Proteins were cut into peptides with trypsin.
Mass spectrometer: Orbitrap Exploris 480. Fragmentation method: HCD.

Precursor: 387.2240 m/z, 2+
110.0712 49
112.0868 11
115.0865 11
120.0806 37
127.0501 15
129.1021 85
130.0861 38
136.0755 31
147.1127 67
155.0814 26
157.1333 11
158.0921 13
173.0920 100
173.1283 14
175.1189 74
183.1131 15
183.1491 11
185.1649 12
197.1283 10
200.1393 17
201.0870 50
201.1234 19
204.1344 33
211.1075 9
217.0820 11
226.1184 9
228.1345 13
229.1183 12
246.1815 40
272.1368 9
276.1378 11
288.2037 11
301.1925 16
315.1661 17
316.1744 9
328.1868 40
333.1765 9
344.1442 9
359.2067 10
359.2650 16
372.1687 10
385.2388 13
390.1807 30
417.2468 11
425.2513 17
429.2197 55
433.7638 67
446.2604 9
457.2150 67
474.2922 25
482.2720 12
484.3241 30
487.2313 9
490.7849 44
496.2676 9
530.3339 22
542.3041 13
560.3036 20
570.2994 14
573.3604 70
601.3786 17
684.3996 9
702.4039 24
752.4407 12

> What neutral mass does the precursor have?
The value is 772.433 Da, the product of (m/z − 1.00728) and 2.

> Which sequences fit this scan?
AEVDIVK
Est. probability: 99%

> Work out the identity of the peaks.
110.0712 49 unassigned
112.0868 11 unassigned
115.0865 11 unassigned
120.0806 37 unassigned
127.0501 15 unassigned
129.1021 85 y1-H2O
130.0861 38 y1-NH3
136.0755 31 unassigned
147.1127 67 y1
155.0814 26 unassigned
157.1333 11 unassigned
158.0921 13 unassigned
173.0920 100 a2
173.1283 14 unassigned
175.1189 74 unassigned
183.1131 15 unassigned
183.1491 11 unassigned
185.1649 12 unassigned
197.1283 10 unassigned
200.1393 17 unassigned
201.0870 50 b2
201.1234 19 unassigned
204.1344 33 unassigned
211.1075 9 unassigned
217.0820 11 unassigned
226.1184 9 unassigned
228.1345 13 unassigned
229.1183 12 unassigned
246.1815 40 y2
272.1368 9 unassigned
276.1378 11 unassigned
288.2037 11 unassigned
301.1925 16 unassigned
315.1661 17 unassigned
316.1744 9 unassigned
328.1868 40 int(VDI)
333.1765 9 unassigned
344.1442 9 int(EVD)
359.2067 10 unassigned
359.2650 16 y3
372.1687 10 unassigned
385.2388 13 unassigned
390.1807 30 unassigned
417.2468 11 unassigned
425.2513 17 unassigned
429.2197 55 unassigned
433.7638 67 unassigned
446.2604 9 unassigned
457.2150 67 unassigned
474.2922 25 y4
482.2720 12 unassigned
484.3241 30 unassigned
487.2313 9 unassigned
490.7849 44 unassigned
496.2676 9 unassigned
530.3339 22 unassigned
542.3041 13 unassigned
560.3036 20 unassigned
570.2994 14 unassigned
573.3604 70 y5
601.3786 17 unassigned
684.3996 9 unassigned
702.4039 24 y6
752.4407 12 unassigned